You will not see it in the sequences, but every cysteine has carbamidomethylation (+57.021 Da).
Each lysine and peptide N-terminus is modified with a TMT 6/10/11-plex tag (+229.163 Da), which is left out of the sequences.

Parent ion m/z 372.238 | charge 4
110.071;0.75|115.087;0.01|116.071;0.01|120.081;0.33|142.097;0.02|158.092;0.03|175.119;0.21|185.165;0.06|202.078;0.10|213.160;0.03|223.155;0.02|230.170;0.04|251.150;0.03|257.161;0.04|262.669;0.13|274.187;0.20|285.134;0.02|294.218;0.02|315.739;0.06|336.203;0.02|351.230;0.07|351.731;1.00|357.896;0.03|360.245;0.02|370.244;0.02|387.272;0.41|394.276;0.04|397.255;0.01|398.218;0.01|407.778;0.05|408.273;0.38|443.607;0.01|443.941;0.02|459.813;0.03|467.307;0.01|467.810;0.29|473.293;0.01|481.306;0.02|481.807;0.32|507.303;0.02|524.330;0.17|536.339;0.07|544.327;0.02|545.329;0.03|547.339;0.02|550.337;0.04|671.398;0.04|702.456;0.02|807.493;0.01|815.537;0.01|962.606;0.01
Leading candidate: KDIFHLVR (0.99)
Theoretical neutral mass: 1484.9233 Da; Intensity explained: 82%; Cleavages seen: 7 of 7; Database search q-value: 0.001; From protein: Transketolase (EU348_10100, A0A411DMD5); Protein positions: 408-415; Observed mass: 1484.923 Da; Order not shown by the fragments: none
Interpreted peaks:
m/z 110.071: immonium H
m/z 120.081: immonium F
m/z 158.092: y(1)-NH3
m/z 175.119: y(1)
m/z 185.165: internal LV-CO
m/z 213.160: internal LV
m/z 223.155: internal HL-CO
m/z 230.170: tag ion
m/z 251.150: internal HL
m/z 257.161: y(2)-NH3
m/z 262.669: y(4)++
m/z 274.187: y(2)
m/z 285.134: internal FH
m/z 294.218: b(1)++
m/z 336.203: y(5)++
m/z 351.731: b(2)++
m/z 370.244: y(3)-NH3
m/z 387.272: y(3)
m/z 398.218: internal IFH
m/z 408.273: b(3)++
m/z 473.293: b(4)-NH3++
m/z 481.807: b(4)++
m/z 507.303: y(4)-NH3
m/z 524.330: y(4)
m/z 550.337: b(5)++
m/z 671.398: y(5)
m/z 702.456: b(2)
m/z 815.537: b(3)
m/z 962.606: b(4)

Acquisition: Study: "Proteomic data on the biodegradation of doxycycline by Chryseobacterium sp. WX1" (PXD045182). The sample was taken from Chryseobacterium sp. P567. Conditions of this sample: strain: WX1; material: cells; time: 24 h; medium: doxycycline degradation medium. The digesting enzyme was trypsin. Peptides were fragmented with HCD and the spectra were recorded on Orbitrap Exploris 480.